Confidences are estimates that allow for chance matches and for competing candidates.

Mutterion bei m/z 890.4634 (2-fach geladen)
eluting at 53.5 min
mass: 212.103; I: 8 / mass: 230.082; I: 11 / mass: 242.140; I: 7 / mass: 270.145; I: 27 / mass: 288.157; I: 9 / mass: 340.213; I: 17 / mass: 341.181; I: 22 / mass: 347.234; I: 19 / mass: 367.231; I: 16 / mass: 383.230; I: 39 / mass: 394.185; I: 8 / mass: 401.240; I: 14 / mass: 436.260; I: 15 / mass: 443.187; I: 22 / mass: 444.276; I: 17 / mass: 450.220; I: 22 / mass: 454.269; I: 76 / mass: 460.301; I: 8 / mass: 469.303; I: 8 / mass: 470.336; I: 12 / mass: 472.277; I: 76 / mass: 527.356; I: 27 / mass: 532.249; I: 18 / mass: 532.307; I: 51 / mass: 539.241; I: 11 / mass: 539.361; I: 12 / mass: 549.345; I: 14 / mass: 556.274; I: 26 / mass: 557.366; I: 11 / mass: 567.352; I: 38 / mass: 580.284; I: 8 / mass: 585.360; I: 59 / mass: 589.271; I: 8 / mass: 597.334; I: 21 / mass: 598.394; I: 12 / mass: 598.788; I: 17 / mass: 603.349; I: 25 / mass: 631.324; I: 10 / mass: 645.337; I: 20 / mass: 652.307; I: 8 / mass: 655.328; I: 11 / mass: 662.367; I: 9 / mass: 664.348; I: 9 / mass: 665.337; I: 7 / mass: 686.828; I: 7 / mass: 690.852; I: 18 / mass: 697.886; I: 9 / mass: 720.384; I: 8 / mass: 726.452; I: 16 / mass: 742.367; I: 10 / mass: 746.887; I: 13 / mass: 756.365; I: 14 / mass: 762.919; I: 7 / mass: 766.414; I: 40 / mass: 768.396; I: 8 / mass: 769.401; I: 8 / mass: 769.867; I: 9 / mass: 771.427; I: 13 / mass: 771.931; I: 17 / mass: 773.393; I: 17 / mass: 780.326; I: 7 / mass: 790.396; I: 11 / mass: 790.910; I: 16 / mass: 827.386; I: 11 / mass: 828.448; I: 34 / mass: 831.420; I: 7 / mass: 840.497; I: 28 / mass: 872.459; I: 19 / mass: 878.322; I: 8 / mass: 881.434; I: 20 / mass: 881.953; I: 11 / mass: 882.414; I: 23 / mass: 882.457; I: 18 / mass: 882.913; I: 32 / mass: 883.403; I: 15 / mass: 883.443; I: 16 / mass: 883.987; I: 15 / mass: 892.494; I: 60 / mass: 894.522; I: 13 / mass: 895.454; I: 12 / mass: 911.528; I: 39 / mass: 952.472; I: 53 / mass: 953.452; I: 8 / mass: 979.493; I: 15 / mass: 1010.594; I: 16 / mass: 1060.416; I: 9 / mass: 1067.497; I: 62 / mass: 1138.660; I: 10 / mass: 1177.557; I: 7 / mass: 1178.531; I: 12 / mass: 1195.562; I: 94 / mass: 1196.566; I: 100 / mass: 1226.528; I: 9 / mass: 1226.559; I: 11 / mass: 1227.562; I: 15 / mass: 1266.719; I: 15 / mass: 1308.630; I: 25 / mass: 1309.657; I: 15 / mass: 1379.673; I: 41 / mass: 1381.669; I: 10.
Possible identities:
* SLSIAIQDGEYAGQTVK, probability 99%
Chemical formula: C77H126N20O28
Precursor error: +4.0 ppm
Intensity explained: 48%
Cleavages seen: 12 of 16
Source protein: Bis(5'-adenosyl)-triphosphatase (EDS130_LOCUS17055, A0A815QIF9)
Protein positions: 372-388
Observed mass: 1778.912 Da
Fragment ions: 1196.566 -> y_11 13C | 1195.562 -> y_11 | 454.269 -> b_5-18 | 472.277 -> b_5 | 1067.497 -> y_10 | 585.360 -> b_6 | 952.472 -> y_9 | 532.307 -> y_5 | 1379.673 -> y_13 | 766.414 -> y_7 | 383.230 -> b_4-18 | 567.352 -> b_6-18 | 828.448 -> b_8 | 270.145 -> b_3-18 | 1308.630 -> y_12 | 603.349 -> y_6 | 347.234 -> y_3 | 882.457 -> p-17(2+) 13C | 401.240 -> b_4 | 746.887 -> y_14(2+) | 1178.531 -> y_11-17 | 895.454 -> y_8 | 557.366 -> a_6 | 790.396 -> y_15(2+) | 881.953 -> p-17(2+) | 288.157 -> b_3 | 589.271 -> y_11-18(2+) | 1177.557 -> b_11

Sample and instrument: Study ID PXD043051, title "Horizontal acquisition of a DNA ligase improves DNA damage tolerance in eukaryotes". Derived from Adineta vaga. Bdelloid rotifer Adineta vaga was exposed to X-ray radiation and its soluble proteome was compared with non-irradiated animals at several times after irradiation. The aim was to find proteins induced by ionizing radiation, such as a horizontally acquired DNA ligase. The sample: material: whole animal soluble protein extract. Peptides were produced with trypsin as the protease. The mass spectrometer used for acquisition was timsTOF Pro.